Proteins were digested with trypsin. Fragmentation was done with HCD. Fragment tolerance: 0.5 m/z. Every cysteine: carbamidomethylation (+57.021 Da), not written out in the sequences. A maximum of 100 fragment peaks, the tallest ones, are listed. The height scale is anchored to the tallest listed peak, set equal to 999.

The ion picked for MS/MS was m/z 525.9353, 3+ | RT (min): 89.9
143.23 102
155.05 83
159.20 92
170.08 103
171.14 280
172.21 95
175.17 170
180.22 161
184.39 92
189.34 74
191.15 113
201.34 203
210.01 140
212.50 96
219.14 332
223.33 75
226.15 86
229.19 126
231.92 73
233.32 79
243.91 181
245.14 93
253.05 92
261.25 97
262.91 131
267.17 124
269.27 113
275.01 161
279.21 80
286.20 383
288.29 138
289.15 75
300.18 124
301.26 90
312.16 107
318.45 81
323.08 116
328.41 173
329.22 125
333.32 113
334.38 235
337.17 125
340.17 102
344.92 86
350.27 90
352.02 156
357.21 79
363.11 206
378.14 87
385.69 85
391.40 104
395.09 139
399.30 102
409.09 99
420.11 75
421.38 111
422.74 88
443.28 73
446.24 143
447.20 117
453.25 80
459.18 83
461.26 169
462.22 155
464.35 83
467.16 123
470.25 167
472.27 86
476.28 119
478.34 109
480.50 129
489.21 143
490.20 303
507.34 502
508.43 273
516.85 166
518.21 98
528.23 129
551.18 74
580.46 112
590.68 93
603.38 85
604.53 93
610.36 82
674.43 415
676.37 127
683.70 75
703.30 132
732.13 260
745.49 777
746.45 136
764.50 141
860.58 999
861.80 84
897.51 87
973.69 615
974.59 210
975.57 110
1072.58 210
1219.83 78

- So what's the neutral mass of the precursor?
  Using (m/z − 1.00728) × 3, the mass is 1574.784 Da.

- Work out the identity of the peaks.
  b2 = 171.14, y1 = 175.17, b3 = 286.20, y2 = 312.16, b4 = 357.21, y4-NH3 = 453.25, y4 = 470.25, a5 = 476.28, b6 = 603.38, y11++ = 610.36, y6 = 674.43, y13++ = 703.30, y14++ = 732.13, y7 = 745.49, y7 iso1 = 746.45, y8 = 860.58, y9 = 973.69, y9 iso1 = 974.59, y10 = 1072.58, y11 = 1219.83

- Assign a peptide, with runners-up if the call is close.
  LGDAFVLDAFGSAHR [high]

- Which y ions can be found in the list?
  y1, y2, y4, y6, y7, y8, y9, y10, y11, y13 and y14.